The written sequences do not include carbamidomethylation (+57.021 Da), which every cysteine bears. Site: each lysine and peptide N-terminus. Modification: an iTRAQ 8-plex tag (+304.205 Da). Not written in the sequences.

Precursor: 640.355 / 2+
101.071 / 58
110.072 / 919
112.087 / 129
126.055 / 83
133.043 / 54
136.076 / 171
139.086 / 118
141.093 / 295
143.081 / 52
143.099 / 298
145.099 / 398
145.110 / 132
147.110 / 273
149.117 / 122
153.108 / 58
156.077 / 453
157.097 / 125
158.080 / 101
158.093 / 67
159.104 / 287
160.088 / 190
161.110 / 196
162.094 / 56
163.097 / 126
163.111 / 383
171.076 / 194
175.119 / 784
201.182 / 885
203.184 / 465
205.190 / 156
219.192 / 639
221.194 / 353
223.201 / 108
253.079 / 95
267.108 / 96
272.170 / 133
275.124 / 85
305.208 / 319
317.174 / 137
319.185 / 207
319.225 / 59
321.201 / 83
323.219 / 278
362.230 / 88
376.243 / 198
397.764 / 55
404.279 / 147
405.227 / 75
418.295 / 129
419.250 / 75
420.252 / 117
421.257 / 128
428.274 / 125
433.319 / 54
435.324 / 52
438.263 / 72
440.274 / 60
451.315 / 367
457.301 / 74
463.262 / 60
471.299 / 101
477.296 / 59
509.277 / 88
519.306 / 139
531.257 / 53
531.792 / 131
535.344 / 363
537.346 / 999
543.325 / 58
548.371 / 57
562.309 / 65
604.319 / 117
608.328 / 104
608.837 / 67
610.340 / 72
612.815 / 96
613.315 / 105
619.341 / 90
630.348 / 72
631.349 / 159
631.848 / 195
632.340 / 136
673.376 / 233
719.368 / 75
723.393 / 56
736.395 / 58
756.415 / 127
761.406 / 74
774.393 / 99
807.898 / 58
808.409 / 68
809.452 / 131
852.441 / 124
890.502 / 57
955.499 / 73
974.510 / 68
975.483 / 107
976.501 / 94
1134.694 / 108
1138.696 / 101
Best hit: VDFADRPR (high, 90%)
Share of listed intensity explained: 12%; Cleavages seen: 5 of 7; Precursor neutral mass: 1278.695 Da
Assigned peaks: 112.087 -> Imm-R-NH3, 158.093 -> y(1)-NH3, 175.119 -> y(1), 272.170 -> y(2), 404.279 -> b(1), 428.274 -> y(3), 519.306 -> b(2), 631.349 -> parent-H2O++, 631.848 -> parent-NH3++, 761.406 -> y(6), 852.441 -> b(5)

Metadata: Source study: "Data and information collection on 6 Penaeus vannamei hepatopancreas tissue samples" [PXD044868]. The sample material stems from Penaeus vannamei. Sample details: material: hepatopancreas; treatment: white spot syndrome virus infection; time: 12 h post infection. The proteins were cleaved with trypsin. Mass spectrometer used: Q Exactive HF.